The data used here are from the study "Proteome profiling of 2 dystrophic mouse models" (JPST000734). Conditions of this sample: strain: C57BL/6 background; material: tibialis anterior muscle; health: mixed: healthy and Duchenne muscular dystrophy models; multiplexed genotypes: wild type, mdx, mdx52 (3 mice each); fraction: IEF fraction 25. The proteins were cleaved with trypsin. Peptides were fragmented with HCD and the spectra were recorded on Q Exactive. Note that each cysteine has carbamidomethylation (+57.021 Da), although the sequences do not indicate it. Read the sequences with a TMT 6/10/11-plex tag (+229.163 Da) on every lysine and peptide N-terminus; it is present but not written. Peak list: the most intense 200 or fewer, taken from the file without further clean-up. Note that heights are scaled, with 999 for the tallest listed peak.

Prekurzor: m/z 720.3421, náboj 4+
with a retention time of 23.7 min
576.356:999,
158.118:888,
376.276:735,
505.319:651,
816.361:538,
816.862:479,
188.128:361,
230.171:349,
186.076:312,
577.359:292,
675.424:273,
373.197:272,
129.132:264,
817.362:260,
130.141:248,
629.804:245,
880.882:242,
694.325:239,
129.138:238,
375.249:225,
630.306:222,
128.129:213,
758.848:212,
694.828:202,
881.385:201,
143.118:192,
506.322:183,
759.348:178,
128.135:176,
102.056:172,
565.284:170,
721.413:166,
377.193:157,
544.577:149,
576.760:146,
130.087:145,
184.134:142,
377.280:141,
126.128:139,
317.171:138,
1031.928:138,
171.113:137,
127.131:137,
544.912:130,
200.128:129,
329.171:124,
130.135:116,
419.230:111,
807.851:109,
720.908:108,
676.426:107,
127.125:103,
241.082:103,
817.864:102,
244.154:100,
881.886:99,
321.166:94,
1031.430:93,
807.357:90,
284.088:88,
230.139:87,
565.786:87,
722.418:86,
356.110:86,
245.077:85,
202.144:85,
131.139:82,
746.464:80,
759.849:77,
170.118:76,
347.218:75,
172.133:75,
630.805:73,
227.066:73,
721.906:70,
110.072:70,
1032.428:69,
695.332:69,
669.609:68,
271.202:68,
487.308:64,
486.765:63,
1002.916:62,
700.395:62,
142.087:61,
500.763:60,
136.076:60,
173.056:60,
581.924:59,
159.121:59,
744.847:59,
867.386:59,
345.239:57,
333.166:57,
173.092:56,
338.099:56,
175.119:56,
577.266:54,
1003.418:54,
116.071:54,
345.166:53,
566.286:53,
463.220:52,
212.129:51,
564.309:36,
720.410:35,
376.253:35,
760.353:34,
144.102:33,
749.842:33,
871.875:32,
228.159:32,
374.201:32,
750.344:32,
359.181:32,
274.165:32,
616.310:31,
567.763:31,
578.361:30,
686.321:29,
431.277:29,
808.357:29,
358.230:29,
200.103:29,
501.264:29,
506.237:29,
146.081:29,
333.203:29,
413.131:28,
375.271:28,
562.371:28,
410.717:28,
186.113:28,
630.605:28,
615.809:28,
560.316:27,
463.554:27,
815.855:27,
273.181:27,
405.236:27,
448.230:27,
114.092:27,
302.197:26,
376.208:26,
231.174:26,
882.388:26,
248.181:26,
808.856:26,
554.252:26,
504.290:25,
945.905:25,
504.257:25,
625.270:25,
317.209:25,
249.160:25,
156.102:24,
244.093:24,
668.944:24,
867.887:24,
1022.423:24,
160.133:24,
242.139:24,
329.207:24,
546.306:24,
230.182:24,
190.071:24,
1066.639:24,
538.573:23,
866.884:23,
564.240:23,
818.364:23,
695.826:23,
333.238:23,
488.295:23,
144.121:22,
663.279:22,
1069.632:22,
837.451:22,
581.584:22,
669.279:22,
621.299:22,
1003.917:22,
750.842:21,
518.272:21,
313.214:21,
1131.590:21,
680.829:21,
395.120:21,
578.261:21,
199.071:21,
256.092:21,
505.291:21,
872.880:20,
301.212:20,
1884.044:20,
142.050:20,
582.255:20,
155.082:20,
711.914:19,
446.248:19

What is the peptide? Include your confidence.
GRQEHYEEEEDEEDGAAVAEK (very high, 99%)

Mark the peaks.
376.28: y1 +K
505.32: y2 +E
576.36: y3 +A
675.42: y4 +V
746.46: y5 +A
700.40: b4
837.45: b5 +H
419.23: b5^2
500.76: b6^2 +Y
565.28: b7^2 +E
377.19: b7^3
629.80: b8^2 +E
694.33: b9^2 +E
463.22: b9^3
758.85: b10^2 +E
506.24: b10^3
816.36: b11^2 +D
544.58: b11^3
880.88: b12^2 +E
630.61: b13^3 +E
1002.92: b14^2 +D
668.94: b14^3
1031.43: b15^2 +G
487.31: y2-H2O
488.30: y2-NH3
329.21: y4-H2O^2
486.77: y8-NH3^2
615.81: y10-NH3^2
866.88: y14-NH3^2
410.72: b5-NH3^2
749.84: b10-H2O^2
807.36: b11-H2O^2
807.85: b11-NH3^2
871.88: b12-H2O^2
1022.42: b15-H2O^2
143.12: int AV-CO
171.11: int AV
173.06: int DG
200.10: int GAA
227.07: int ED-H2O
244.09: int DGA
245.08: int ED
102.06: E immonium
110.07: H immonium
136.08: Y immonium
230.17: intact tag
126.13: reporter
127.13: reporter
127.13: reporter
128.13: reporter
128.14: reporter
129.13: reporter
129.14: reporter
130.14: reporter
130.14: reporter
131.14: reporter
144.12: int AV-CO M+1
231.17: intact tag M+1
377.28: y1 M+1
463.55: b9^3 M+1
501.26: b6^2 M+1
506.32: y2 M+1
544.91: b11^3 M+1
565.79: b7^2 M+1
566.29: b7^2 M+2
577.36: y3 M+1
578.36: y3 M+2
616.31: y10-NH3^2 M+1
630.31: b8^2 M+1
630.81: b8^2 M+2
669.28: b14^3 M+1
676.43: y4 M+1
694.83: b9^2 M+1
695.33: b9^2 M+2
750.34: b10-H2O^2 M+1
750.84: b10-H2O^2 M+2
759.35: b10^2 M+1
759.85: b10^2 M+2
760.35: b10^2 M+3
808.36: b11-NH3^2 M+1
808.86: b11-NH3^2 M+2
816.86: b11^2 M+1
817.36: b11^2 M+2
817.86: b11^2 M+3
881.39: b12^2 M+1
881.89: b12^2 M+2
882.39: b12^2 M+3
1003.42: b14^2 M+1
1003.92: b14^2 M+2
1031.93: b15^2 M+1
1032.43: b15^2 M+2

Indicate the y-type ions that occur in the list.
y1, y2, y3, y4 and y5.